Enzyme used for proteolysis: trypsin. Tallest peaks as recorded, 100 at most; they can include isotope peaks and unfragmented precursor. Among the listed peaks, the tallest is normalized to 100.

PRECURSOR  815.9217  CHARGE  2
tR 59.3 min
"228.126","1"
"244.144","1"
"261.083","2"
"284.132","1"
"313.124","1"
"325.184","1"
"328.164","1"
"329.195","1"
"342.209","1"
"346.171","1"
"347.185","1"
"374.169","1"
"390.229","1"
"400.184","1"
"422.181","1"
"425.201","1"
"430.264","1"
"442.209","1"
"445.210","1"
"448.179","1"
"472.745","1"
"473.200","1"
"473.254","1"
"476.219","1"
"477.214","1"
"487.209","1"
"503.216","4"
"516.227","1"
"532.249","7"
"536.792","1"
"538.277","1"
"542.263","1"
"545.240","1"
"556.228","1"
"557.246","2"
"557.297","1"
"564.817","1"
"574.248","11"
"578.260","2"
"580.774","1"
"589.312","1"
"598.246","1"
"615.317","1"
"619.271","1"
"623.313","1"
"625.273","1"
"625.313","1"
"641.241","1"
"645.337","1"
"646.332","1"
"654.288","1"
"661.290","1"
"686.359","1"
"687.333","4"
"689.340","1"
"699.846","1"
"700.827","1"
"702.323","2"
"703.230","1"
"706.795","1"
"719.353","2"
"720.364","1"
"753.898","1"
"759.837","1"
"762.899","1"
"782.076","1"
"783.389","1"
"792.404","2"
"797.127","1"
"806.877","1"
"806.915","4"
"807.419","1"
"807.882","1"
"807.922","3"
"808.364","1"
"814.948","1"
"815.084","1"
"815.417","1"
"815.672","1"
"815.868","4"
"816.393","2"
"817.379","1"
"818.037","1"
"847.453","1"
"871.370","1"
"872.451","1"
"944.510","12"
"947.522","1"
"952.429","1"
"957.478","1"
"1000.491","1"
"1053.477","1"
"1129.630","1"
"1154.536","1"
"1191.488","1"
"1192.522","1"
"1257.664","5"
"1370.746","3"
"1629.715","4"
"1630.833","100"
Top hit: EMIEAIPKPNFWR
Probability: 0.99
Molecular formula: C76H115N19O19S; Calculated monoisotopic mass: 1629.8337 Da; Error: -3.0 ppm; Intensity explained: 63%; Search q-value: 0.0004; Residues whose order the peaks leave open: E1-M2, P9-R13
Peak assignments:
- 261.083: b2
- 346.171: a3
- 374.169: b3
- 445.210: internal-MIEA
- 503.216: b4
- 564.817: y9²⁺
- 574.248: b5
- 687.333: b6
- 702.323: y5-NH3
- 719.353: y5
- 806.915: precursor-H2O²⁺
- 807.419: precursor-H2O²⁺ isotope
- 847.453: y6
- 944.510: y7
- 1257.664: y10
- 1370.746: y11
- 1630.833: precursor